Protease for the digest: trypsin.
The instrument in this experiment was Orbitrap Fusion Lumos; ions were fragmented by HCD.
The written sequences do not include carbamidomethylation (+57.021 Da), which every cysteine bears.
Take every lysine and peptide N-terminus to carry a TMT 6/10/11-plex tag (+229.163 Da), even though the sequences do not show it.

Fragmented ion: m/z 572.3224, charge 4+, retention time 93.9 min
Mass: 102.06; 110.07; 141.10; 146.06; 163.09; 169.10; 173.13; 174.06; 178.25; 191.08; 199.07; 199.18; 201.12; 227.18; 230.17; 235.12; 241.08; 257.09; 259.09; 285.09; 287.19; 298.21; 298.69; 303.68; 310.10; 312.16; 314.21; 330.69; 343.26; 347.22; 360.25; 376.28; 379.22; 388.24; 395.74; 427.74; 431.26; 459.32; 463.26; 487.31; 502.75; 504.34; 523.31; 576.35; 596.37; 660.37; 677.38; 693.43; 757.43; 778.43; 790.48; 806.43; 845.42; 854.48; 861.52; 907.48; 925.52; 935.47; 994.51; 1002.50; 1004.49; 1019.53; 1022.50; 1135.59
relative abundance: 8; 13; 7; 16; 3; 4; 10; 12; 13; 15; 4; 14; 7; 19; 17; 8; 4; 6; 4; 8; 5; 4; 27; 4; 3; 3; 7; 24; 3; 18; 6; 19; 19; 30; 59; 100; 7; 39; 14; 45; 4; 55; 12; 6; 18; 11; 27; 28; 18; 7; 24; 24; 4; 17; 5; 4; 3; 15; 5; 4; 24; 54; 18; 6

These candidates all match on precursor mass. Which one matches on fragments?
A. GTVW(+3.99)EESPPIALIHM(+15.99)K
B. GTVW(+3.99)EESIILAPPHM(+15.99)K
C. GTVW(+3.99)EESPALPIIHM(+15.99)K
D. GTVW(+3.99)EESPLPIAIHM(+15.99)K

B
b and y ions matched in the spectrum: 11 for A, 19 for B, 11 for C and 11 for D.

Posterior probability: 90%
Fragment annotation: 376.28 [y1], 523.31 [y2], 660.37 [y3], 330.69 [y3++], 757.43 [y4], 379.22 [y4++], 854.48 [y5], 427.74 [y5++], 925.52 [y6], 463.26 [y6++], 576.35 [y8++], 287.19 [b1], 388.24 [b2], 487.31 [b3], 677.38 [b4], 806.43 [b5], 935.47 [b6], 1022.50 [b7], 1135.59 [b8], 596.37 [y3-CH4SO], 298.69 [y3-CH4SO++], 693.43 [y4-CH4SO], 347.22 [y4-CH4SO++], 790.48 [y5-CH4SO], 395.74 [y5-CH4SO++], 861.52 [y6-CH4SO], 431.26 [y6-CH4SO++], 1004.49 [b7-H2O], 360.25 [a2], 459.32 [a3], 778.43 [a5], 907.48 [a6], 994.51 [a7], 141.10 [int(AP-CO)], 169.10 [int(AP)], 173.13 [int(TV-CO)], 199.18 [int(II-CO)], 201.12 [int(TV)], 227.18 [int(II)], 235.12 [int(PH)], 241.08 [int(EE-H2O)], 259.09 [int(EE)], 298.21 [int(ILA)], 314.21 [int(SII)], 102.06 [immonium E], 110.07 [immonium H], 230.17 [tag ion]